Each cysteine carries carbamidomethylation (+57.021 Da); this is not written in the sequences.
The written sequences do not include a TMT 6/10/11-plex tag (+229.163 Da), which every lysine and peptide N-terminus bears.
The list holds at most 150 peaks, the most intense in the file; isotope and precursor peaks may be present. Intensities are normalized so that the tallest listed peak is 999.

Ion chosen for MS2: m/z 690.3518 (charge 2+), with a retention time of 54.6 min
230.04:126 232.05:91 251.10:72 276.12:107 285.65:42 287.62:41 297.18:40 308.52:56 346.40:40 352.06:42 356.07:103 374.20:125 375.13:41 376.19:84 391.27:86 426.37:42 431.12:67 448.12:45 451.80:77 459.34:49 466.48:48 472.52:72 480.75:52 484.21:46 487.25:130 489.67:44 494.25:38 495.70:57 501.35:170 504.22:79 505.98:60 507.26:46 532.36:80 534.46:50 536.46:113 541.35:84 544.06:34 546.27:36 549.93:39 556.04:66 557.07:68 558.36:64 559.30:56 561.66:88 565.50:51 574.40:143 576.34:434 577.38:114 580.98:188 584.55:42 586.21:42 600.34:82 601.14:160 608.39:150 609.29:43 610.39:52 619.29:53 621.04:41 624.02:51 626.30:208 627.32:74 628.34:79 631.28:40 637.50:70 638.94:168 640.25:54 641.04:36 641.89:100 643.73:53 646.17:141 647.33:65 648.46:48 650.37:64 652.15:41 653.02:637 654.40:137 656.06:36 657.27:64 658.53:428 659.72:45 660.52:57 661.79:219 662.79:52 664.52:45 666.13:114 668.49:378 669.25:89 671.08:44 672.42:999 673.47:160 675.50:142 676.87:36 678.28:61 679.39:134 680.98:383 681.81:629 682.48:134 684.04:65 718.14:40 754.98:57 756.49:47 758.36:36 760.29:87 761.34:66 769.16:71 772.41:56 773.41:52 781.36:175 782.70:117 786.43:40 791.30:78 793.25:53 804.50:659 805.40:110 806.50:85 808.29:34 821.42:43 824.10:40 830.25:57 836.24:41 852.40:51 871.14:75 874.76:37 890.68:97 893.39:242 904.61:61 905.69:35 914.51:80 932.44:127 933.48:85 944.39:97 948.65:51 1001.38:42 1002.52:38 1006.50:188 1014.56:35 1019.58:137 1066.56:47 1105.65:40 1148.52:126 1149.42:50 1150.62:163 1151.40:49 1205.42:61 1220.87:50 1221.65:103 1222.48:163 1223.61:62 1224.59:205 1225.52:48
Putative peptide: GSLSTEQSERG - almost certain
Elemental formula: C52[13C]4H95N16[15N]O23; Mass error: -0.1 ppm; Matched intensity: 28%; Protein: Transcription factor 20 (TCF20, Q9UGU0); Position in protein: 1950-1960; Neutral mass: 1378.689 Da; Order taken from the database: G1-S2
Assignments: [(804.50, "b(6)"), (653.02, "b(10)^2"), (681.81, "p-H2O^2"), (576.34, "y(5)"), (893.39, "y(8)"), (1006.50, "y(9)"), (574.40, "b(4)"), (675.50, "b(5)"), (1019.58, "b(8)"), (487.25, "b(3)"), (932.44, "b(7)"), (1148.52, "b(9)"), (374.20, "b(2)"), (577.38, "y(5) M+1"), (805.40, "b(6) M+1"), (232.05, "y(2)"), (933.48, "b(7) M+1"), (914.51, "b(7)-H2O"), (558.36, "y(5)-H2O"), (1149.42, "b(9) M+1"), (459.34, "a(3)"), (375.13, "b(2) M+1"), (786.43, "b(6)-H2O")]

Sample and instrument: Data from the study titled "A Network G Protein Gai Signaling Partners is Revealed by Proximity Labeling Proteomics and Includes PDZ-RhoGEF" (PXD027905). The sample under study is from Homo sapiens. The digest was prepared with trypsin. Instrument: Orbitrap Fusion (fragmentation by CID). The fragment scans are low resolution (about ±0.5 m/z).